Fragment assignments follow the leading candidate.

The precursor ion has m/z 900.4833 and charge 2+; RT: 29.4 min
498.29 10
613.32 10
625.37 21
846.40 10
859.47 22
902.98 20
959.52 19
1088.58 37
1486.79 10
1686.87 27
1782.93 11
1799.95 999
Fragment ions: y8 = 959.52, y9 = 1088.58, y13 = 1486.79, y15 = 1686.87, b5 = 498.29, b6 = 613.32, precursor = 1799.95
Match: IAEALDVEKENINSVR (confidence 90%)
Calculated mass: 1798.9425 Da | Precursor error: +5.3 ppm | Matched intensity: 93% | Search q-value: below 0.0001 | Observed mass: 1798.952 Da | Order not fixed by the main ion series: A2-E3, A4-L5, K9-R16

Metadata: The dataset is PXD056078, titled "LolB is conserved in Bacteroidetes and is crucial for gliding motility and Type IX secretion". The sample originates from Flavobacterium johnsoniae. The proteins had been digested by trypsin. Instrument of acquisition: timsTOF Pro.